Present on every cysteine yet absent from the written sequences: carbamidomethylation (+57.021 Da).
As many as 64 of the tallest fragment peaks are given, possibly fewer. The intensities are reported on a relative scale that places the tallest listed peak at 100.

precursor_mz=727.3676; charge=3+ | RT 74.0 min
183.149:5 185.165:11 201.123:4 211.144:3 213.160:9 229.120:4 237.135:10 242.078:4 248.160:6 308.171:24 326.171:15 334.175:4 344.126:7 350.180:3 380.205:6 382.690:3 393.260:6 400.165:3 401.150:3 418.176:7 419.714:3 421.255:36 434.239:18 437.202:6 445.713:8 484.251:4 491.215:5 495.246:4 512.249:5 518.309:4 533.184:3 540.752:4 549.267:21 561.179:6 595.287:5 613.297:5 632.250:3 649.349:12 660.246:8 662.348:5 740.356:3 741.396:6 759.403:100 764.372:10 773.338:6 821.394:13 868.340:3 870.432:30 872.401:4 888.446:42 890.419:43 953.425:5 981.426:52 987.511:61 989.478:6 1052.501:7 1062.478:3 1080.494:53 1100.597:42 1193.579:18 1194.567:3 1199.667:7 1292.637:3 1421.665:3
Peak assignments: int IP-CO (183.15) | int VL-CO (185.17) | int VE-CO (201.12) | int IP (211.14) | int VL (213.16) | int VE (229.12) | b2 (237.14) | y2 (248.16) | b3 (308.17) | int VEP (326.17) | int PMD (344.13) | y6^2+ (380.21) | b7^2+ (382.69) | a4 (393.26) | int PMDG (401.15) | b4 (421.26) | y3 (434.24) | b9^2+ (491.22) | int PIDW (512.25) | b5 (518.31) | b10^2+ (540.75) | y4 (549.27) | int PMDGC (561.18) | int PIDWT (613.30) | b6 (649.35) | int PMDGCV (660.25) | y5 (662.35) | y6-H2O (741.40) | y6 (759.40) | b7 (764.37) | b8 (821.39) | y7-H2O (870.43) | y7 (888.45) | b9 (981.43) | y8 (987.51) | a10 (1052.50) | b10-H2O (1062.48) | b10 (1080.49) | y9 (1100.60) | b11 (1193.58) | y10 (1199.67) | b12 (1292.64)
Interpretation: VHAIPMDGCVLVEPIDWTK - 99%
Mods: only the fixed ones; Elemental formula: C98H154N24O28S2; Monoisotopic mass: 2179.0806 Da; Precursor error: +0.2 ppm; Explained intensity: 84%; Backbone bonds with an ion: 16 of 18; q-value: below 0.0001; Protein: Uncharacterized protein (SMACR_01474, A0A8S8ZUC3); Location: 801-819; Observed mass: 2179.081 Da

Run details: Organism of origin: Sordaria macrospora. The sample: strain: R19027 (wild type); genotype: wild type; genome: PRJNA391581; material: mycelium; time: 7 days; medium: BMM liquid medium; method: trypsin digestion, pH 8. The peptides result from digestion with trypsin.